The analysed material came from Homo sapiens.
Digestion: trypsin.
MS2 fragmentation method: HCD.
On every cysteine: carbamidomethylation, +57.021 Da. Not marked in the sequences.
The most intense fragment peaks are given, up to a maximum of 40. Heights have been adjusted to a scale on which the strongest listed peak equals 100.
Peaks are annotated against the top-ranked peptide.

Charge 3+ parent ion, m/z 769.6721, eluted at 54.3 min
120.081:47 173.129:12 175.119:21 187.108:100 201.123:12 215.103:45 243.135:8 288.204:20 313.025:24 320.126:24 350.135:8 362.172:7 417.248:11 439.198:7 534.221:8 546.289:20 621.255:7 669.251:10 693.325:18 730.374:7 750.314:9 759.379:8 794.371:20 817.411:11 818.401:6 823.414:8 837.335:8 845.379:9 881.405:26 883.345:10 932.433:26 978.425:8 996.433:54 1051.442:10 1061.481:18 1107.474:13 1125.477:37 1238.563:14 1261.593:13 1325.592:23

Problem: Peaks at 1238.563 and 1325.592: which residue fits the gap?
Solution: Between the peaks lies a gap of 87.029, matching serine (S), for which the residue mass is 87.032.

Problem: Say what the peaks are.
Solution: 175.119 is y(1)+, 288.204 is y(2)+, 417.248 is y(3)+, 546.289 is y(4)+, 693.325 is y(5)+, 794.371 is y(6)+, 881.405 is y(7)+, 996.433 is y(8)+, 1125.477 is y(9)+, 1238.563 is y(10)+, 1325.592 is y(11)+, 215.103 is b(2)+, 362.172 is b(3)+, 534.221 is b(5)+, 883.345 is b(8)+, 730.374 is y(6)-CH4SO+, 817.411 is y(7)-CH4SO+, 932.433 is y(8)-CH4SO+, 978.425 is y(8)-H2O+, 1061.481 is y(9)-CH4SO+, 1107.474 is y(9)-H2O+, 1261.593 is y(11)-CH4SO+, 750.314 is b(7)-H2O+, 1051.442 is b(10)-H2O+, 187.108 is a(2)+, 173.129 is int. SL-CO, 201.123 is int. SL, 243.135 is int. LE, 320.126 is int. FGD, 350.135 is int. DFS, 120.081 is Imm-F

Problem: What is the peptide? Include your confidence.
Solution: DVFGDFSDVSLEDSTM(+15.99)EEIR
P(correct): 99%

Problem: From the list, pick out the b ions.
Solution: b2, b3, b5 and b8.

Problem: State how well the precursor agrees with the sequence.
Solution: The m/z calculates to 769.6705, so the error is +2.1 ppm.